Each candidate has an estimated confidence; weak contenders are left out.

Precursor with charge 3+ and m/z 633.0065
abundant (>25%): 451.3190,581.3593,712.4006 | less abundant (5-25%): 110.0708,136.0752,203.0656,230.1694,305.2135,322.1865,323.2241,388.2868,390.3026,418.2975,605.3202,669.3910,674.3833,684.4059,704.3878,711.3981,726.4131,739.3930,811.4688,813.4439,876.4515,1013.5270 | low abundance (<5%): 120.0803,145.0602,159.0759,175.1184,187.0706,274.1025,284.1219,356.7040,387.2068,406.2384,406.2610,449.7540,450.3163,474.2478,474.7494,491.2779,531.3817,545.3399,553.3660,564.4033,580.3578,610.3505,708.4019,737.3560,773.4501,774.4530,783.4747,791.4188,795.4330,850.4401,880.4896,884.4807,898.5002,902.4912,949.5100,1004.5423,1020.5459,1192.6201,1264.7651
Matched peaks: imm(Y) 136.0752, SG internal 145.0602, AS internal 159.0759, DA internal 187.0706, SD internal 203.0656, SDA internal 274.1025, tag ion 305.2135, a(1) 390.3026, b(1) 418.2975, y(1) 451.3190, a(2) 553.3660, b(2) 581.3593, y(3) 669.3910, a(3) 684.4059, y(4)-H2O 708.4019, b(3) 712.4006, y(4) 726.4131, a(4) 783.4747, y(5)-H2O 795.4330, b(4) 811.4688, y(5) 813.4439, b(5)-H2O 880.4896, y(6) 884.4807, b(5) 898.5002, b(6) 1013.5270
Leading candidate: [TMTpro]-LYMVSDASGSMK[TMTpro]
Conf.: 99%
Not ruled out: none in contention
Chemical formula: C70[13C]14H139N15[15N]4O25S2 | Mass error: -0.3 ppm | Share of listed intensity explained: 68% | Bond coverage: 10 of 11 | From protein: Scinderin (Scin, Q60604) | Location: 251-262 | Measured neutral mass: 1895.998 Da
Likely also present: [TMTpro]-GTFEHAVLAAGTDFR, 3+, precursor 632.67. Ions: y(1) 175.1184, y(2) 322.1865, b(3) 610.3505, y(7) 737.3560, b(4) 739.3930, y(8) 850.4401, b(5) 876.4515, y(9) 949.5100, y(10) 1020.5459

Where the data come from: Source species: Mus musculus. Recorded for this sample: material: chondrocytes; extract: total protein (unenriched); fraction: 03. The protease here was trypsin. Spectrometer: Orbitrap Fusion Lumos.